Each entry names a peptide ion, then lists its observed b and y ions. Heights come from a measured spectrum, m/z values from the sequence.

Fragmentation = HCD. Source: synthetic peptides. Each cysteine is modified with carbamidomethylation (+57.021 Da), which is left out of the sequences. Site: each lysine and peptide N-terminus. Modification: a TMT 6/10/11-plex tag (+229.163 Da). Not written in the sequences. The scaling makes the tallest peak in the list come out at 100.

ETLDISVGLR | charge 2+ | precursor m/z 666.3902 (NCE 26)
175.119 32 y1
345.224 4 y3
359.213 17 b1
460.260 8 b2
573.345 4 b3
644.409 100 y6
688.371 86 b4
759.436 5 y7
801.456 7 b5
872.520 11 y8
888.488 12 b6
973.568 16 y9
987.556 11 b7
1044.578 14 b8
1157.661 19 b9

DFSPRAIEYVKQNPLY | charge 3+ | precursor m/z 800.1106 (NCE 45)
182.081 6 y1
295.165 22 y2
345.197 83 b1
392.218 15 y3
416.729 28 b5^2
452.248 3 b6^2
492.266 44 b2
508.790 5 b7^2
573.311 41 b8^2
579.298 100 b3
654.843 21 b9^2
704.377 12 b10^2
832.451 15 b5
883.006 8 b11^2
903.489 5 b6
991.577 10 y6
1145.615 12 b8
1308.679 5 b9
1407.747 5 b10

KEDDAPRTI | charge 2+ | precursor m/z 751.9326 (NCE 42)
132.102 1 y1
233.150 3 y2
389.251 3 y3
473.766 38 b4^2
486.303 18 y4
509.284 8 b5^2
557.341 100 y5
557.811 4 b6^2
587.428 12 b1
635.861 5 b7^2
672.367 28 y6
686.385 2 b8^2
716.471 6 b2
787.394 5 y7
831.498 23 b3
916.437 2 y8
946.525 43 b4
1017.562 6 b5
1114.615 1 b6

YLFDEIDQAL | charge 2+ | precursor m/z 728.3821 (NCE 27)
132.102 6 y1
203.139 15 y2
331.198 5 y3
393.234 3 b1
446.225 3 y4
506.318 5 b2
653.386 20 b3
768.413 20 b4
897.456 100 b5
1010.540 52 b6
1125.567 32 b7
1253.625 13 b8
1324.662 2 b9

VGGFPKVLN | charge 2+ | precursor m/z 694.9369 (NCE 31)
329.239 25 b1
386.260 7 b2
443.282 7 b3
522.834 19 b6^2
572.368 56 b7^2
590.350 27 b4
628.910 100 b8^2
702.471 2 y4
799.524 31 y5
946.592 5 y6
1003.614 5 y7
1060.635 35 y8

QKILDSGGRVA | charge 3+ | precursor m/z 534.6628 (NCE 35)
189.123 8 y2
358.247 44 b2^2
414.789 32 b3^2
459.267 4 y5
471.331 20 b4^2
528.845 100 b5^2
546.299 80 y6
572.361 12 b6^2
600.871 8 b7^2
629.382 20 b8^2
661.326 16 y7
774.410 24 y8
887.495 8 y9